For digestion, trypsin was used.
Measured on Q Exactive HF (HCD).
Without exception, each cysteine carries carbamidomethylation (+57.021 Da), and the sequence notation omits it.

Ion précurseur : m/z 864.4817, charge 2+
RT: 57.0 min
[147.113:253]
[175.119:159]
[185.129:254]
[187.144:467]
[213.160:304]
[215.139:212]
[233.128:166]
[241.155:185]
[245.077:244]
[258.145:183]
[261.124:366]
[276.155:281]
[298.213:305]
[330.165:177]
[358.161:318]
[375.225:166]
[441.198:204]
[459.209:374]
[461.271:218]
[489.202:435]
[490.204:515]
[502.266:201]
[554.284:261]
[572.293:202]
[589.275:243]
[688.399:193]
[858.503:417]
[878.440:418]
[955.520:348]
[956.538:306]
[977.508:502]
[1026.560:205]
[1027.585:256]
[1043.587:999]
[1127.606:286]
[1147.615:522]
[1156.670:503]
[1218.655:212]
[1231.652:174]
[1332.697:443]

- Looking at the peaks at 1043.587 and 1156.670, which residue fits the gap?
  The difference is 113.083, which corresponds to leucine or isoleucine (L/I), residue mass 113.084.

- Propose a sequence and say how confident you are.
    TIDELLGQGLNLSQVK 99%

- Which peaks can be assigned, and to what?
  147.113  y1
187.144  a2
215.139  b2
330.165  b3
358.161  int(IDE)
441.198  b4-H2O
459.209  b4
461.271  y4
554.284  b5-H2O
572.293  b5
688.399  y6
858.503  y8
1026.560  y10-NH3
1043.587  y10
1156.670  y11

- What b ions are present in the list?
  b2, b3, b4 and b5.